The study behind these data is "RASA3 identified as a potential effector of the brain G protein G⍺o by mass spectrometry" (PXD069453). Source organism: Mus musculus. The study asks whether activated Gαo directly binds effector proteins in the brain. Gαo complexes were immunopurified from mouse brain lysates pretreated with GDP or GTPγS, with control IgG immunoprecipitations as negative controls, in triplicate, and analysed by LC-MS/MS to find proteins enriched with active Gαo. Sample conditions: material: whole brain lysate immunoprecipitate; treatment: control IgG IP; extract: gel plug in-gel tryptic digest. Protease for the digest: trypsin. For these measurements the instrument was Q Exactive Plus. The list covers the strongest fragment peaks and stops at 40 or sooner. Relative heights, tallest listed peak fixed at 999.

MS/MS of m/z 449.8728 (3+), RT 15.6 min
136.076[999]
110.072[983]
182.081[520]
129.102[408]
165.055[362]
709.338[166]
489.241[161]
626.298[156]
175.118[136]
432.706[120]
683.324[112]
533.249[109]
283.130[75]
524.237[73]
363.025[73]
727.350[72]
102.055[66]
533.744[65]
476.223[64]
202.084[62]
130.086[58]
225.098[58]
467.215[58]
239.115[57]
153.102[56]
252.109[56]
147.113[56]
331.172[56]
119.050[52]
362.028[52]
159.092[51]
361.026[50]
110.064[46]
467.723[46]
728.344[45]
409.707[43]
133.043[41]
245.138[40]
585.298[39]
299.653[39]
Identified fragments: y1 +Y (182.081), y2 +T (283.130), b3 +RSS (331.172), b5 +AS (489.241), b6 +H (626.298), b7 +T (727.350), b8²⁺ +H (432.706), b9²⁺ +S (476.223), b10²⁺ +N (533.249), b7-H2O (709.338), b9-H2O²⁺ (467.215), b10-H2O²⁺ (524.237), internal SN (202.084), internal SH (225.098), internal HT (239.115), H immonium (110.072), Y immonium (136.076)
Match: RSSASHTHSNTY - almost certain
Mods: none
Molecular formula: C54H82N20O21
Error: +0.2 ppm
Explained intensity: 66%
Bond coverage: 8 of 11
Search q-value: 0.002
Protein: Adenomatous polyposis coli protein (Apc, Q61315)
Residues: 922-933
Precursor neutral mass: 1346.597 Da
Cleavage: one end was not made by the enzyme
Stretches of unproven order: R1-S3, A4-S5